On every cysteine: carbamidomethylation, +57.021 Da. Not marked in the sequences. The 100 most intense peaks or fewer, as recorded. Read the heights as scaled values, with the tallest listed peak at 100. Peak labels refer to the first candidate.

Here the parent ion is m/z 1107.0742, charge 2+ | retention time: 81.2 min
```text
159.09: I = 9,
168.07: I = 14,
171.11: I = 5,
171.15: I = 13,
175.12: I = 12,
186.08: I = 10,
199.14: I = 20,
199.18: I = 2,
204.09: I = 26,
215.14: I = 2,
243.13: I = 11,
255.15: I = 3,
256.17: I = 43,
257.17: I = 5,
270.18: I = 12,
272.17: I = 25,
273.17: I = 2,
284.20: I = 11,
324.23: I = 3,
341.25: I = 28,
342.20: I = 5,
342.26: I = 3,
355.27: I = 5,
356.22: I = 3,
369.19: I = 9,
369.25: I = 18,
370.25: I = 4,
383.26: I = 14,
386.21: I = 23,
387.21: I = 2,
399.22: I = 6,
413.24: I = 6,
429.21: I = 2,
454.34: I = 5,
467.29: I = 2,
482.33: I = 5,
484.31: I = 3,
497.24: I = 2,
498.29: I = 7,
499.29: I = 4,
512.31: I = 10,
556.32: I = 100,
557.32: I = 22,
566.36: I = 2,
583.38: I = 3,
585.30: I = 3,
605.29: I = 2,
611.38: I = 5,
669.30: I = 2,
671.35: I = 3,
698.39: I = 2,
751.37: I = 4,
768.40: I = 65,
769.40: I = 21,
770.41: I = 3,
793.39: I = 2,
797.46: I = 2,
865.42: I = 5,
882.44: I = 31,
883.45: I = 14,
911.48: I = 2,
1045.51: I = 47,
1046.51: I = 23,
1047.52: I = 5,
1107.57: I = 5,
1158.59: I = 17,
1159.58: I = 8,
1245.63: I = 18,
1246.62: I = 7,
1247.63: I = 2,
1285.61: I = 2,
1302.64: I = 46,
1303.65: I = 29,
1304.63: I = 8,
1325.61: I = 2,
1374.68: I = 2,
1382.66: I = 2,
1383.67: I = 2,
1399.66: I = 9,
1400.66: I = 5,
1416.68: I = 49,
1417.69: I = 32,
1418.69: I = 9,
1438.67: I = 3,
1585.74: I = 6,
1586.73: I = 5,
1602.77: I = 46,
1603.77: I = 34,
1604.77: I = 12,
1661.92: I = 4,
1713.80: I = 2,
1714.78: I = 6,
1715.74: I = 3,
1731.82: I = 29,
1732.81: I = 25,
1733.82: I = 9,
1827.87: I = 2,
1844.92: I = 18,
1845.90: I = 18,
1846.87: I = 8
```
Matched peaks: 175.12 is y_1 +R | 272.17 is y_2 +P | 386.21 is y_3 +N | 556.32 is y_5 +GI | 671.35 is y_6 +D | 768.40 is y_7 +P | 882.44 is y_8 +N | 1045.51 is y_9 +Y | 1158.59 is y_10 +I | 1245.63 is y_11 +S | 1302.64 is y_12 +G | 1416.68 is y_13 +N | 1602.77 is y_14 +W | 1731.82 is y_15 +E | 199.14 is b_2 +VV | 256.17 is b_3 +G | 369.25 is b_4 +I | 482.33 is b_5 +L | 611.38 is b_6 +E | 797.46 is b_7 +W | 255.15 is y_2-NH3 | 369.19 is y_3-NH3 | 751.37 is y_7-NH3 | 865.42 is y_8-NH3 | 1285.61 is y_12-NH3 | 1399.66 is y_13-NH3 | 1585.74 is y_14-NH3 | 1713.80 is y_15-H2O | 1714.78 is y_15-NH3 | 1827.87 is y_16-NH3 | 171.15 is a_2 | 341.25 is a_4 | 454.34 is a_5 | 583.38 is a_6 | 171.11 is int GI | 215.14 is int LE-CO | 243.13 is int LE | 270.18 is int VGI | 284.20 is int GIL | 356.22 is int ILE | 383.26 is int VGIL | 413.24 is int GILE | 429.21 is int LEW | 497.24 is int PDGIN | 159.09 is W immonium | 257.17 is b_3 iso1 | 273.17 is y_2 iso1 | 342.26 is a_4 iso1 | 370.25 is b_4 iso1 | 387.21 is y_3 iso1 | 557.32 is y_5 iso1 | 769.40 is y_7 iso1 | 770.41 is y_7 iso2 | 883.45 is y_8 iso1 | 1046.51 is y_9 iso1 | 1159.58 is y_10 iso1 | 1246.62 is y_11 iso1 | 1247.63 is y_11 iso2 | 1303.65 is y_12 iso1 | 1400.66 is y_13-NH3 iso1 | 1417.69 is y_13 iso1 | 1418.69 is y_13 iso2 | 1603.77 is y_14 iso1 | 1604.77 is y_14 iso2 | 1732.81 is y_15 iso1 | 1733.82 is y_15 iso2
Plausible peptides: {"VVGILEWNGSIYNPDGINPR": "99%"}
Modified residues: none | Calculated mass: 2212.1277 Da | Error: +2.8 ppm | Backbone bonds with an ion: 17 of 19 | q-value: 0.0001 | Protein match: glutamate dehydrogenase [NAD(P)(+)] (DPMN_024306, A0A9D4LPJ0) | Location: 312-331 | Taxon: Dreissena polymorpha | Precursor neutral mass: 2212.134 Da | Residues the ladder does not order: G16-I17

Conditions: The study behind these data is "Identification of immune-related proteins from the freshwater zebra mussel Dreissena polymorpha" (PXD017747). The sample analysed here came from Dreissena polymorpha. Proteolytic enzyme: trypsin. Analysis was carried out on Q Exactive HF.